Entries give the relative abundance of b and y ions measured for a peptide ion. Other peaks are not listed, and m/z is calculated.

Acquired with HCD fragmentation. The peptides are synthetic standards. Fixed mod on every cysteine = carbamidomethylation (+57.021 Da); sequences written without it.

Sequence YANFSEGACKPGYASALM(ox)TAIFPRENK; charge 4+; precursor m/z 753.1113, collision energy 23
838.7421(1.00) (y23+++); 766.7172(0.61) (y21+++); 925.7792(0.59) (y25+++); 747.3927(0.56) (y13++); 747.7100(0.53) (y20+++); 235.1077(0.49) (b2+); 349.1506(0.48) (b3+); 809.7314(0.42) (y22+++)
887.7648(0.33) (y24+++); 941.4800(0.23) (y17++); 496.2191(0.21) (b4+); 627.9891(0.19) (y17+++); 643.3522(0.16) (y5+); 949.4582(0.15) (y26+++); 790.4206(0.14) (y6+); 903.5047(0.14) (y7+)
724.0309(0.11) (y19+++); 670.6874(0.10) (y18+++); 668.3581(0.08) (y11++); 583.2511(0.07) (b5+); 782.9113(0.07) (y14++); 147.1128(0.06) (y1+); 864.4429(0.04) (y15++); 564.7426(0.04) (b10++)
261.1557(0.03) (y2+); 611.8161(0.03) (y10++); 538.2984(0.03) (y9++)

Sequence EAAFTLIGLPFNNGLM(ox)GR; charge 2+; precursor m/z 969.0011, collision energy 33
1021.4884(1.00) (y9+); 1191.5939(0.67) (y11+); 1304.6780(0.24) (y12+); 272.1241(0.20) (b3+); 633.3243(0.14) (b6+); 1134.5724(0.12) (y10+); 201.0870(0.11) (b2+); 520.2402(0.09) (b5+)
232.1404(0.07) (y2+); 803.4298(0.07) (b8+); 419.1925(0.06) (b4+); 777.3672(0.05) (y7+); 1417.7621(0.05) (y13+); 1518.8097(0.05) (y14+); 175.1190(0.04) (y1+); 549.2814(0.04) (y5+)
511.2478(0.04) (y9++); 663.3243(0.04) (y6+); 746.4083(0.03) (b7+); 492.2599(0.03) (y4+); 924.4356(0.03) (y8+); 379.1758(0.02) (y3+)

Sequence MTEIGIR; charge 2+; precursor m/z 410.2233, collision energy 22
587.3511(1.00) (y5+); 688.3988(0.86) (y6+); 233.0954(0.36) (b2+); 458.3085(0.34) (y4+); 345.2245(0.30) (y3+); 362.1380(0.13) (b3+); 344.7030(0.07) (y6++); 175.1190(0.05) (y1+)
475.2221(0.02) (b4+); 288.2030(0.01) (y2+)

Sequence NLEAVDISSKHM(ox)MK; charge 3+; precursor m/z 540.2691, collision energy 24
696.3365(1.00) (y12++); 631.8152(0.32) (y11++); 228.1343(0.18) (b2+); 596.2966(0.10) (y10++); 546.7625(0.06) (y9++); 489.2490(0.05) (y8++); 357.1768(0.05) (b3+); 752.8785(0.04) (y13++)
864.4066(0.03) (y7+); 147.1128(0.02) (y1+); 562.2476(0.01) (y4+); 428.2140(0.01) (b4+); 425.1887(0.01) (y3+); 1092.5176(0.01) (y9+); 977.4907(0.01) (y8+); 432.7069(0.01) (y7++)

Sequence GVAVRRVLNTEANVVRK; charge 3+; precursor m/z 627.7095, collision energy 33
147.1128(1.00) (y1+); 686.4308(0.90) (y6+); 740.4232(0.71) (b14++); 598.3489(0.68) (b11++); 690.8890(0.66) (b13++); 789.9573(0.54) (b15++); 815.4734(0.38) (y7+); 483.3038(0.34) (b5+)
228.1343(0.33) (b3+); 916.5211(0.32) (y8+); 320.2061(0.24) (b6++); 633.8675(0.24) (b12++); 615.3937(0.24) (y5+); 402.2823(0.21) (y3+); 1030.5640(0.20) (y9+); 501.3507(0.18) (y4+)

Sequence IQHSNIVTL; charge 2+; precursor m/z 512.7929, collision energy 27
233.1496(1.00) (y2+); 693.3679(0.71) (b6+); 792.4363(0.70) (b7+); 132.1019(0.35) (y1+); 580.2838(0.24) (b5+); 893.4839(0.16) (b8+); 447.2456(0.14) (b8++); 347.1876(0.09) (b6++)
379.2088(0.06) (b3+); 242.1499(0.05) (b2+)

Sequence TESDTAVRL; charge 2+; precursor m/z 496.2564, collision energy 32
761.4152(1.00) (y7+); 559.3562(0.31) (y5+); 231.0975(0.30) (b2+); 674.3832(0.16) (y6+); 458.3085(0.11) (y4+); 890.4578(0.07) (y8+); 387.2714(0.07) (y3+); 288.2030(0.05) (y2+)
318.1296(0.02) (b3+); 433.1565(0.01) (b4+); 430.7090(0.01) (b8++); 132.1019(0.01) (y1+)

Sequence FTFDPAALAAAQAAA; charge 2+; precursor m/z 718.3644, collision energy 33
863.4298(1.00) (b8+); 161.0921(0.99) (y2+); 249.1234(0.83) (b2+); 934.4669(0.76) (b9+); 511.2187(0.59) (b4+); 750.3457(0.58) (b7+); 1005.5040(0.38) (b10+); 232.1292(0.25) (y3+)
679.3086(0.25) (b6+)

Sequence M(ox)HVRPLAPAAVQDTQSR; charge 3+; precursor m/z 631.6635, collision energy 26
530.7897(1.00) (b10++); 734.3428(0.84) (y6+); 495.2711(0.60) (b9++); 536.7727(0.57) (y10++); 821.4451(0.56) (b7+); 606.2842(0.41) (y5+); 411.2262(0.31) (b7++); 833.4112(0.30) (y7+)
580.3239(0.26) (b11++); 904.4483(0.25) (y8+); 1060.5720(0.24) (b10+); 804.9445(0.20) (y15++); 491.2572(0.18) (y4+); 459.7525(0.16) (b8++); 1072.5382(0.14) (y10+); 975.4854(0.12) (y9+)
1159.6405(0.10) (b11+); 989.5349(0.09) (b9+); 755.4102(0.09) (y14++); 367.6750(0.09) (y6++); 644.3531(0.08) (b12++); 417.2092(0.08) (y7++); 375.7076(0.08) (b6++); 285.1016(0.08) (b2+)
701.8666(0.05) (b13++); 175.1190(0.05) (y1+); 750.4080(0.05) (b6+); 873.4739(0.05) (y16++); 262.1510(0.04) (y2+); 384.1700(0.04) (b3+); 540.2711(0.03) (b4+); 572.2913(0.03) (y11++)
677.3597(0.03) (y13++); 390.2096(0.02) (y3+); 452.7278(0.02) (y8++); 752.3904(0.02) (b14++)